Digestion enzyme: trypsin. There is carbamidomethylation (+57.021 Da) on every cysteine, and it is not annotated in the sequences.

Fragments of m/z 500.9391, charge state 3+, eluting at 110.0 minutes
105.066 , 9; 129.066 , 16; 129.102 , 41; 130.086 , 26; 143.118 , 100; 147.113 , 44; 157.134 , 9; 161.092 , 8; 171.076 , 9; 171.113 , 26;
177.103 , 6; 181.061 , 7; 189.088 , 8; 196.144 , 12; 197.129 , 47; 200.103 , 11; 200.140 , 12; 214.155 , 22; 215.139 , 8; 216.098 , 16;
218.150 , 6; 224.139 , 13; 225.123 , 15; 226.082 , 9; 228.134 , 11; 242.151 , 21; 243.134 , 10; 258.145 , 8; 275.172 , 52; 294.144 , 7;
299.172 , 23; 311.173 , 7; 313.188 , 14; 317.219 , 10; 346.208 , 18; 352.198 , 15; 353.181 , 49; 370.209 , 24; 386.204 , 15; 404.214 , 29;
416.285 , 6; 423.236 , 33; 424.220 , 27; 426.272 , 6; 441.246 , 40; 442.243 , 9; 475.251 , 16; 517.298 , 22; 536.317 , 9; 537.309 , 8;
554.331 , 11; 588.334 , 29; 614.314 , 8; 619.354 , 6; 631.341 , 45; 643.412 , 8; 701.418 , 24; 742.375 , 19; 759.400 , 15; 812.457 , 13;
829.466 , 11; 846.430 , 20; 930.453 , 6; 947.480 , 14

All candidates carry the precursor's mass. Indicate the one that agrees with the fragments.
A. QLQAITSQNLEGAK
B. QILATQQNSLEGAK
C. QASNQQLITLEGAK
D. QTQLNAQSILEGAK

A

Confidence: 99%
Peak assignments: 147.113 y1 +K, 218.150 y2 +A, 275.172 y3 +G, 404.214 y4 +E, 517.298 y5 +L, 631.341 y6 +N, 759.400 y7 +Q, 846.430 y8 +S, 947.480 y9 +T, 242.151 b2 +QL, 370.209 b3 +Q, 441.246 b4 +A, 554.331 b5 +I, 129.102 y1-H2O, 130.086 y1-NH3, 200.140 y2-H2O, 258.145 y3-NH3, 386.204 y4-H2O, 614.314 y6-NH3, 742.375 y7-NH3, 930.453 y9-NH3, 224.139 b2-H2O, 225.123 b2-NH3, 352.198 b3-H2O, 353.181 b3-NH3, 423.236 b4-H2O, 424.220 b4-NH3, 536.317 b5-H2O, 537.309 b5-NH3, 214.155 a2, 129.066 internal GA, 161.092 internal TS-CO, 171.076 internal TS-H2O, 189.088 internal TS, 197.129 internal IT-H2O, 200.103 internal QA, 215.139 internal IT, 216.098 internal SQ, 228.134 internal NL, 243.134 internal LE, 313.188 internal LQA, 426.272 internal LQAI